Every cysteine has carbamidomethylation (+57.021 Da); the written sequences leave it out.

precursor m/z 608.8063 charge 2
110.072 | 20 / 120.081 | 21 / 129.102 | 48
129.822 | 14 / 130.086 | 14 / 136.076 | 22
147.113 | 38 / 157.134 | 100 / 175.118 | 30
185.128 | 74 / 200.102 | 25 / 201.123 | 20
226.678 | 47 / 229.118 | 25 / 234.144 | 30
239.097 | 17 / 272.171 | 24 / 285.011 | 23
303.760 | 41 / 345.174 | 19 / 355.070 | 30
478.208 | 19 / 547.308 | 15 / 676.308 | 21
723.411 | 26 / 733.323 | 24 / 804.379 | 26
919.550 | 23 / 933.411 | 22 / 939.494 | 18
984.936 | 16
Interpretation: ALVEAGPTDESK
Certainty: 99%
Modified residues: none | Chemical formula: C51H85N13O21 | Theoretical neutral mass: 1215.5983 Da | Error: -0.2 ppm | Matched intensity: 54% | Bond coverage: 8 of 11 | Organism: Drosophila melanogaster | Observed mass: 1215.598 Da | Order not fixed by the main ion series: A1-L2, P7-T8, D9-E10
Marked peaks:
  129.102 y1-H2O
  130.086 y1-NH3
  147.113 y1
  157.134 a2
  185.128 b2
  201.123 internal VE-CO
  229.118 internal VE
  234.144 y2
  345.174 y3-H2O
  478.208 y4
  676.308 y6
  733.323 y7
  804.379 y8
  933.411 y9

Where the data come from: Biological source: Drosophila melanogaster. The sample: extract: affinity pull-down. Digested with trypsin. These are HCD spectra acquired on Q Exactive.